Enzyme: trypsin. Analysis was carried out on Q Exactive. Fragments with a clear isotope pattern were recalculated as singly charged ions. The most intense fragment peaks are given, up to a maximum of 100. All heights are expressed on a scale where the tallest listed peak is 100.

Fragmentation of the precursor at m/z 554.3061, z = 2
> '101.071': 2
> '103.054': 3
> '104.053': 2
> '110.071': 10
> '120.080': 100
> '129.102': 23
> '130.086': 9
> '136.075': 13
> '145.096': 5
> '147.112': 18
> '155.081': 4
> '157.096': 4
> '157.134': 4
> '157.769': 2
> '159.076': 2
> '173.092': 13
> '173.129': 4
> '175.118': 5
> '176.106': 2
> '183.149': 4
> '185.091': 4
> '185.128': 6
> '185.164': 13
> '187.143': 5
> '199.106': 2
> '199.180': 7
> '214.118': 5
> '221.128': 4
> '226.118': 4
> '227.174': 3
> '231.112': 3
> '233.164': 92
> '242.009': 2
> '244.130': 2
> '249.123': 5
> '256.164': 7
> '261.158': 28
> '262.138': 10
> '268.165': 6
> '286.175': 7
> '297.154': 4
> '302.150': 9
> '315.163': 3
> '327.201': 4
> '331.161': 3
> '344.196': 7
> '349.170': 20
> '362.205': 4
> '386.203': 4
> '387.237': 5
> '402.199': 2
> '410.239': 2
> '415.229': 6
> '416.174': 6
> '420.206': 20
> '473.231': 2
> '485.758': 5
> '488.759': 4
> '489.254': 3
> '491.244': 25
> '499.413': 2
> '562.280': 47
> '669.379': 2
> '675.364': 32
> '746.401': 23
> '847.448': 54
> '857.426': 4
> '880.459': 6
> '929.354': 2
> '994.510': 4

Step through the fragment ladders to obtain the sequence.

In neutral form, the 2+ precursor at m/z 554.3061 has a mass of 1106.598 Da.

The y ladder begins at 19.018 (water plus a proton) and is read from the C-terminus:
y1 147.112: +128.094 = K
y2 262.138: +115.026 = D
y3 349.170: +87.032 = S
y4 420.206: +71.036 = A
y5 491.244: +71.038 = A
y6 562.280: +71.036 = A
y7 675.364: +113.084 = L/I
y8 746.401: +71.037 = A
y9 847.448: +101.047 = T
y10 994.510: +147.062 = F
Gap between the last y ion and the whole peptide (MH+): 113.09 = L/I

b series, N-terminal residue first, counted from a proton (1.007):
b2 261.158: +260.151 = a gap that fits F + L/I (order open)
b3 362.205: +101.047 = T

Peptide: LFTAIAAASDK | calculated mass: 1106.597 Da. The mass differences alone cannot distinguish L from I.

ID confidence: high, 99%
Ion assignments:
mz,ion
120.08,imm. F
129.10,y1-H2O+
130.09,y1-NH3+
145.10,internal TA-CO
147.11,y1+
155.08,internal TA-H2O
157.13,internal AI-CO
159.08,internal AS
173.09,internal TA
185.13,internal AI
214.12,internal AAA
221.13,internal FT-CO
231.11,internal FT-H2O
233.16,a2+
244.13,y2-H2O+
249.12,internal FT
256.16,internal AIA
261.16,b2+
262.14,y2+
268.17,internal TAI-H2O
286.18,internal TAI
327.20,internal AIAA
331.16,y3-H2O+
344.20,b3-H2O+
349.17,y3+
362.21,b3+
402.20,y4-H2O+
415.23,b4-H2O+
420.21,y4+
473.23,y5-H2O+
488.76,y10-H2O++
491.24,y5+
562.28,y6+
675.36,y7+
746.40,y8+
847.45,y9+
994.51,y10+